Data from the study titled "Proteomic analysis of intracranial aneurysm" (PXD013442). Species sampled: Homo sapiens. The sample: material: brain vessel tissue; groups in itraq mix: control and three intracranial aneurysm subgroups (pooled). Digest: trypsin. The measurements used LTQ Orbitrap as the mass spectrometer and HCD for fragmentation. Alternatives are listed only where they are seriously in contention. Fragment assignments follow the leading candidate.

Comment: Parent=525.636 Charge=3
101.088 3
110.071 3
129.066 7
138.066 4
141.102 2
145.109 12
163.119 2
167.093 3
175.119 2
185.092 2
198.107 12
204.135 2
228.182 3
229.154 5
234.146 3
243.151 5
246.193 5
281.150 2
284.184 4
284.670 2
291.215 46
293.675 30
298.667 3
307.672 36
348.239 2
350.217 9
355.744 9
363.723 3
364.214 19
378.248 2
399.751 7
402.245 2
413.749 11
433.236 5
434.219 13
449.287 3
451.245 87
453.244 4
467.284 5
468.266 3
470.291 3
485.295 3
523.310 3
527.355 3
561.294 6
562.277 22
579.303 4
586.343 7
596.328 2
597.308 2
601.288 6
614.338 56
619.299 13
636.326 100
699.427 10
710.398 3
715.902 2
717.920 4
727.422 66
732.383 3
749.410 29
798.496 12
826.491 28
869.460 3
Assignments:
- y1 +K[iTRAQ4plex], 291.215
- y2 +C[Carbamidomethyl], 451.245
- y3 +Q, 579.303
- y4 +G, 636.326
- y5 +I, 749.410
- b3 +[iTRAQ4plex]-RPS, 485.295
- b3(2+), 243.151
- b4 +E, 614.338
- b4(2+), 307.672
- b5 +I, 727.422
- b5(2+), 364.214
- b6 +V, 826.491
- b6(2+), 413.749
- b7(2+) +I, 470.291
- y2-H2O, 433.236
- y2-NH3, 434.219
- y3-H2O, 561.294
- y3-NH3, 562.277
- y4-NH3, 619.299
- y5-NH3, 732.383
- b3-H2O, 467.284
- b3-NH3, 468.266
- b3-H2O(2+), 234.146
- b4-H2O, 596.328
- b4-NH3, 597.308
- b4-H2O(2+), 298.667
- b5-NH3, 710.398
- a4, 586.343
- a5, 699.427
- a6, 798.496
- int. PS, 185.092
- intact tag, 145.109
Possible peptides:
#1 [iTRAQ4plex]-RPSEIVIGQC[Carbamidomethyl]K[iTRAQ4plex]: 99%
Modified residues: an iTRAQ 4-plex tag on the N-terminus, carbamidomethylation on C10 and an iTRAQ 4-plex tag on K11 | Calculated mass: 1573.8854 Da | Explained intensity: 80% | Cleavages seen: 8 of 10 | Protein: Histidine-rich glycoprotein (HRG, P04196) | Residues: 96-106 | Taxon: Homo sapiens | Precursor neutral mass: 1573.886 Da